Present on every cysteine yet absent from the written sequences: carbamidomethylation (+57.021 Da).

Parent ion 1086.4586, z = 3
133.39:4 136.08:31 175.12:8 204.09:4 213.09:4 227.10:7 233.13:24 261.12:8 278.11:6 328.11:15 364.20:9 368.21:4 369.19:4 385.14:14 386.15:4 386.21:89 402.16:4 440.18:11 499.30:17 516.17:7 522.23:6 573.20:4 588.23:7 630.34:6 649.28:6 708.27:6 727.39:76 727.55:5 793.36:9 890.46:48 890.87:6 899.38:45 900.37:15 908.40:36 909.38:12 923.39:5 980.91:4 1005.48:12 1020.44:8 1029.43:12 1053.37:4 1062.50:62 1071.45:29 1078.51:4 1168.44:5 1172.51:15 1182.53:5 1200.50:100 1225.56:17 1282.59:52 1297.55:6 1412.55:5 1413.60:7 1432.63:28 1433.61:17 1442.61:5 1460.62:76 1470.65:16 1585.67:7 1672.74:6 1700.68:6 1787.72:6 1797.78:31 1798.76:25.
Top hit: YNMRVEDYEPYPDDGMGYGDYPMLPNR [99%]
Formula: C143H201N35O47S3 | Calculated mass: 3256.3576 Da | Precursor mass error: -1.1 ppm | Intensity explained: 86% | Backbone bonds with an ion: 20 of 26 | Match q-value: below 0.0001 | Neutral mass: 3256.354 Da | Stretches of unproven order: Y1-N2, M3-E6, G15-M16, P25-N26
Interpreted peaks: {"imm(Y)": 136.08, "y(1)": 175.12, "internal PD": 213.09, "internal EP": 227.10, "internal PY-CO": 233.13, "internal PY": 261.12, "b(2)": 278.11, "internal PDD": 328.11, "y(6)++": 364.20, "y(3)-H2O": 368.21, "y(3)-NH3": 369.19, "internal PDDG": 385.14, "y(3)": 386.21, "y(4)": 499.30, "internal PDDGM": 516.17, "internal PDDGMG": 573.20, "internal PYPDD": 588.23, "y(5)": 630.34, "b(10)++": 649.28, "y(6)": 727.39, "b(6)": 793.36, "y(7)": 890.46, "y(16)-NH3++": 890.87, "y(16)++": 899.38, "b(7)": 908.40, "y(17)++": 980.91, "y(8)": 1005.48, "y(18)-H2O++": 1020.44, "y(18)++": 1029.43, "y(9)": 1062.50, "b(8)": 1071.45, "a(9)": 1172.51, "b(9)": 1200.50, "y(10)": 1225.56, "y(11)": 1282.59, "b(10)": 1297.55, "a(11)": 1432.63, "b(11)-H2O": 1442.61, "b(11)": 1460.62, "y(13)": 1470.65, "y(14)": 1585.67, "y(15)": 1700.68, "b(14)": 1787.72, "y(16)": 1797.78}

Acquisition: Species listed for the study: Homo sapiens and Mus musculus. Sample details: strain: C57BL/6; material: cerebellum; genotype: wild type; extract: whole tissue lysate (8 M urea); method: Orbitrap Exploris 480. enzyme=trypsin. Spectra were acquired by HCD fragmentation.